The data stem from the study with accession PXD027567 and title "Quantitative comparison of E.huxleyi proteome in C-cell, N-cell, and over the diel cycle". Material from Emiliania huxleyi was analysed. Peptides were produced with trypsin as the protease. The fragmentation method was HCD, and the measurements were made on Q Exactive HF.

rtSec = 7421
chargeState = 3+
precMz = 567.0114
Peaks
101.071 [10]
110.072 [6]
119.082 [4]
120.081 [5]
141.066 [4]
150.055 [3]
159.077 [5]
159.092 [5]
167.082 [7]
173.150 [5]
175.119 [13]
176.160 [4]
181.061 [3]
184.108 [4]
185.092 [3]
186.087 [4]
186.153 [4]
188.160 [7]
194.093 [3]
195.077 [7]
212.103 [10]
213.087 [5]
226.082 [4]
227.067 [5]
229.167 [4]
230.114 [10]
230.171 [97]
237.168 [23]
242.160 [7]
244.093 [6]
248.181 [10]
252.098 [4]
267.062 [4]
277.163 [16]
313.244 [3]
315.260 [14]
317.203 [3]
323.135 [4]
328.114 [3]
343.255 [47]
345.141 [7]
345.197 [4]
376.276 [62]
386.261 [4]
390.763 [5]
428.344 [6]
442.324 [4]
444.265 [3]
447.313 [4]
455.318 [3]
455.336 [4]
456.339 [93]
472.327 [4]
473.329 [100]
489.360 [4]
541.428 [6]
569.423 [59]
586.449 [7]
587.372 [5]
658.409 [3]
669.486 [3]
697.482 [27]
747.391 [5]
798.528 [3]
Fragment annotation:
  376.276 y1 +K(+229.16)
  473.329 y2 +P
  237.168 y2²⁺
  587.372 y3 +N
  658.409 y4 +A
  343.255 b1 +(+229.16)-L
  456.339 b2 +L
  569.423 b3 +I
  697.482 b4 +Q
  798.528 b5 +T
  455.318 y2-H2O
  315.260 a1
  428.344 a2
  541.428 a3
  669.486 a4
  184.108 internal NP-CO
  186.087 internal AN
  212.103 internal NP
  230.114 internal QT
  244.093 internal QD
  345.141 internal TQD
  101.071 Q immonium
  230.171 whole tag
Best hit: (+229.16)-LLIQTQDANPK(+229.16)
Match probability: 0.99
Alternative assignments: nothing close
PTMs: a TMT 6/10/11-plex tag on the N-terminus and a TMT 6/10/11-plex tag on K11
Precursor mass error: +2.5 ppm
Backbone bonds with an ion: 9 of 10
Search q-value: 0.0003